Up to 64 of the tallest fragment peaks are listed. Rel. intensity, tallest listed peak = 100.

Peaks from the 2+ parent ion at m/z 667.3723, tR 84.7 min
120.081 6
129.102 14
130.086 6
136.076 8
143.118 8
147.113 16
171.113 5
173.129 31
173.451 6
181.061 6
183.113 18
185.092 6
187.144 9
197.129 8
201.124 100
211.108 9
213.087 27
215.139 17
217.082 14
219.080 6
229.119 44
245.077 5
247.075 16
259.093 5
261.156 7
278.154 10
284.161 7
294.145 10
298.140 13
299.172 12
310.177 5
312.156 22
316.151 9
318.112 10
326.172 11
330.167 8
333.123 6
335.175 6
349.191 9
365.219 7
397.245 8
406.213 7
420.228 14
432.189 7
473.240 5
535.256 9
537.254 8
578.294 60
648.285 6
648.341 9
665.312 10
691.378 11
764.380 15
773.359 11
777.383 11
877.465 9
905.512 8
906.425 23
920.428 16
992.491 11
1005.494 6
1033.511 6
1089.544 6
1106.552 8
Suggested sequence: VESITLLPGYNK (high, 99%)
Formula: C61H100N14O19; Calculated mass: 1332.7289 Da; Intensity explained: 41%; Taxon: Fusobacterium nucleatum; Precursor neutral mass: 1332.730 Da
What each peak is:
120.081 6 unassigned
129.102 14 y1-18
130.086 6 y1-17
136.076 8 imm(Y)
143.118 8 unassigned
147.113 16 y1
171.113 5 unassigned
173.129 31 unassigned
173.451 6 unassigned
181.061 6 unassigned
183.113 18 unassigned
185.092 6 unassigned
187.144 9 unassigned
197.129 8 unassigned
201.124 100 a2
211.108 9 b2-18
213.087 27 unassigned
215.139 17 unassigned
217.082 14 unassigned
219.080 6 unassigned
229.119 44 b2
245.077 5 unassigned
247.075 16 unassigned
259.093 5 unassigned
261.156 7 y2
278.154 10 unassigned
284.161 7 unassigned
294.145 10 unassigned
298.140 13 b3-18
299.172 12 unassigned
310.177 5 unassigned
312.156 22 ESI-18 internal
316.151 9 b3
318.112 10 unassigned
326.172 11 unassigned
330.167 8 ESI internal
333.123 6 unassigned
335.175 6 unassigned
349.191 9 unassigned
365.219 7 unassigned
397.245 8 unassigned
406.213 7 unassigned
420.228 14 unassigned
432.189 7 PGYN internal
473.240 5 unassigned
535.256 9 unassigned
537.254 8 unassigned
578.294 60 y5
648.285 6 unassigned
648.341 9 unassigned
665.312 10 unassigned
691.378 11 y6
764.380 15 unassigned
773.359 11 unassigned
777.383 11 unassigned
877.465 9 unassigned
905.512 8 y8
906.425 23 unassigned
920.428 16 unassigned
992.491 11 unassigned
1005.494 6 unassigned
1033.511 6 unassigned
1089.544 6 unassigned
1106.552 8 unassigned
Probable co-eluting peptide: DEPDIVQMAGMK, charge 2, m/z 667.31; its peaks: b2 = 245.08; y2 = 278.15; y3 = 335.18; y4 = 406.21; y5 = 537.25; y6 = 665.31; y7 = 764.38; y8 = 877.47; y9 = 992.49; y10 = 1089.54

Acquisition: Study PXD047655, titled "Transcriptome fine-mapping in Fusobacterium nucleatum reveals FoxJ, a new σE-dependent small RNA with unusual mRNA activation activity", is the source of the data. Derived from Fusobacterium nucleatum subsp. nucleatum ATCC 23726. Experimental condition: strain: ATCC 23726; material: cells; genome: NZ_CP028109.1. Digestion was done with trypsin. Data were collected with HCD fragmentation on Orbitrap Fusion.